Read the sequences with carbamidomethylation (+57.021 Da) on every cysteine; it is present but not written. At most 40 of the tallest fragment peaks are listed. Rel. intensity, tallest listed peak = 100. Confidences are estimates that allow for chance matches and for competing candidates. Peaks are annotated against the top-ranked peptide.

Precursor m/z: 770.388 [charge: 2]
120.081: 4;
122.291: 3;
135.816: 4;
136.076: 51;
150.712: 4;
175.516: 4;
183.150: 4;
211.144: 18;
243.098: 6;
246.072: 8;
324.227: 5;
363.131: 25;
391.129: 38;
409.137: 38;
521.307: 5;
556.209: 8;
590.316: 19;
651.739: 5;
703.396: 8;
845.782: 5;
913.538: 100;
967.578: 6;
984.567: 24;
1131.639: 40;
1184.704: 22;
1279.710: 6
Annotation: 590.316 -> y5 | 703.396 -> y6 +L | 913.538 -> y8 +PI | 984.567 -> y9 +A | 1131.639 -> y10 +F | 246.072 -> b2 +[+43.0058]-DS | 409.137 -> b3 +Y | 556.209 -> b4 +F | 391.129 -> b3-H2O | 183.150 -> internal-PI-CO | 211.144 -> internal-PI | 324.227 -> internal-PIL | 120.081 -> imm(F) | 136.076 -> imm(Y)
Assignment: [+43.0058]-DSYFAPILSQLDK - tentative, 45%; else [+43.0058]-DSYFAPIISQLDK - tentative, 45%; else something unlisted - doubtful, 10%

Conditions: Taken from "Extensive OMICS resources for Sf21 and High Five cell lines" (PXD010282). Organisms in this study: Spodoptera frugiperda and Trichoplusia ni. The proteins were cleaved with trypsin. Note that fragments of known charge are reported as if singly charged.